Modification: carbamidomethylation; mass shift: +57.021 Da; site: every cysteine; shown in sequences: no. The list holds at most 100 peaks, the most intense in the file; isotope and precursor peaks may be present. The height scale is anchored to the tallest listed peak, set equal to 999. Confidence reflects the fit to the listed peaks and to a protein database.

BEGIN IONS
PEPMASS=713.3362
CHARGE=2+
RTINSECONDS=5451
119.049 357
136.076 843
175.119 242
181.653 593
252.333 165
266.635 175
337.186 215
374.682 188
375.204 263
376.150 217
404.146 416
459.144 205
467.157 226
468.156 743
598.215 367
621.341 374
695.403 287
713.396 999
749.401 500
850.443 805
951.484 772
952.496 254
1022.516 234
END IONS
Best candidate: [Gln->pyro-Glu]-QEYATTQFVAER
Estimated probability: 0.99
PTMs: cyclisation to pyroglutamate on the N-terminus
Elemental formula: C63H92N16O22
Monoisotopic mass: 1424.6572 Da
Mass error: +0.4 ppm
Bond coverage: 7 of 11
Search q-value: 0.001
Source protein: Possible N-acyl-L-amino acid amidohydrolase AmiA1 (N-acyl-L-amino acid aminohydrolase) (amiA1, L7N663)
Residues: 34-45
Measured neutral mass: 1424.658 Da
Ions assigned: Imm-Y = 136.076, y1 = 175.119, y3 = 375.204, a3 = 376.150, b3 = 404.146, y5 = 621.341, y6 = 749.401, y7 = 850.443, y8 = 951.484, y8 M+1 = 952.496, y9 = 1022.516

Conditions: Taxon: Mycobacterium tuberculosis H37Rv. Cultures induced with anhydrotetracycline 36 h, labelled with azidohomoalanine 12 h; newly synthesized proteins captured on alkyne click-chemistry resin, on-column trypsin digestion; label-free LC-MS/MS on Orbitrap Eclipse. The protease here was trypsin. Note that the instrument was Orbitrap Eclipse.